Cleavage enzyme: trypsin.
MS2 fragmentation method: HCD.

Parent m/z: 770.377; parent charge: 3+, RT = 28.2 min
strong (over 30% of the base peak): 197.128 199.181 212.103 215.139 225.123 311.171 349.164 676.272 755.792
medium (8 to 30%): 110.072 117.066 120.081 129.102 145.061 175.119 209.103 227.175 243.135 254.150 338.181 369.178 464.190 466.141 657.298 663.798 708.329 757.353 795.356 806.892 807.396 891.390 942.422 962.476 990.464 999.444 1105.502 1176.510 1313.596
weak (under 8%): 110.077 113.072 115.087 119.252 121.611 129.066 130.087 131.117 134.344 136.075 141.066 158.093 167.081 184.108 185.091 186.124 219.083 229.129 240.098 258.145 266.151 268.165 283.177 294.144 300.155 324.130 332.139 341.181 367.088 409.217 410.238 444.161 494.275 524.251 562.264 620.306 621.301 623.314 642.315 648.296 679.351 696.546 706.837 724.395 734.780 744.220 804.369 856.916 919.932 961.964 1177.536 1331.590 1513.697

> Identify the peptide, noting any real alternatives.
ELGSPNVVTVHADVSKPDDC[Propionamide]R
Confidence: highly likely, 90%

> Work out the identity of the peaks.
immonium H 110.072
internal GS-28 117.066
internal GS 145.061
y1-17 158.093
internal SP-18 167.081
y1 175.119
internal PN-28 184.108
internal SP 185.091
internal HA 209.103
internal PN 212.103
a2 215.139
b2-18 225.123
b2 243.135
internal LGS 258.145
b3 300.155
internal PNV 311.171
internal HAD 324.130
y2-17 332.139
internal TVH 338.181
internal KPD 341.181
y2 349.164
b4-18 369.178
internal TVHA 409.217
internal PNVV 410.238
y3 464.190
y11-18^2+ 648.296
y11^2+ 657.298
y5 676.272
b7-18 679.351
y12^2+ 706.837
y13^2+ 757.353
y6 804.369
y14^2+ 806.892
y14^2+ iso1 807.396
y7 891.390
y17^2+ 961.964
y8 990.464
y9 1105.502
y10 1176.510
y11 1313.596
y13 1513.697

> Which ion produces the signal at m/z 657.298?
The identity of the m/z 657.298 peak is y11^2+: the last 11 residues (HADVSKPDDCR), charge 2+.